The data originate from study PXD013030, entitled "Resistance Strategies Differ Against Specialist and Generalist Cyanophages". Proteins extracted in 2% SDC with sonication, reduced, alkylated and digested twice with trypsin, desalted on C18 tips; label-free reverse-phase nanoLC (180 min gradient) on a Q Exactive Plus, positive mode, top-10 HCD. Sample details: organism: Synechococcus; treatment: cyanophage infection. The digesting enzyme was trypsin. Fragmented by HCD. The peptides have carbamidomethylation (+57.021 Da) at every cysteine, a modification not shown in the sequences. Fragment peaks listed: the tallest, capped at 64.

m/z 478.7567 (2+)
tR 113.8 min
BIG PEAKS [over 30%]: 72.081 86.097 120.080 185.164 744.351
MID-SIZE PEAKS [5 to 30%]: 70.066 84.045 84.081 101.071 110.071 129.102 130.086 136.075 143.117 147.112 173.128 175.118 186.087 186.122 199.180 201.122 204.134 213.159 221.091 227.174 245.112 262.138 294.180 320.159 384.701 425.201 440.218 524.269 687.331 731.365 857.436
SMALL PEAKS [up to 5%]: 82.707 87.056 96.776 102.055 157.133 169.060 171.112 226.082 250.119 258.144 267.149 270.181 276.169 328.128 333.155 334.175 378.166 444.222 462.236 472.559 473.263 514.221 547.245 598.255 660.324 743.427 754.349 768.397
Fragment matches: y1 +K (147.112) | y2 +D (262.138) | y3 +Y (425.201) | y4 +V (524.269) | y5 +Y (687.331) | y6 +G (744.351) | y7 +L (857.436) | b2 +VL (213.159) | b3 +G (270.181) | y1-H2O (129.102) | y1-NH3 (130.086) | y2-NH3 (245.112) | a2 (185.164) | internal LG-CO (143.117) | internal LG (171.112) | internal GY (221.091) | internal GYV (320.159) | internal LGY (334.175) | internal VYD (378.166) | imm(V) (72.081) | imm(K-NH3) (84.081) | imm(L/I) (86.097) | imm(Y) (136.075)
Candidates, best first:
1. VLGYVYDK (prob. 99%)
Modified residues: none
Molecular formula: C46H69N9O13
Calculated mass: 955.5015 Da
Explained intensity: 68%
Bond coverage: 7 of 7
Neutral mass: 955.499 Da
Residues the ladder does not order: none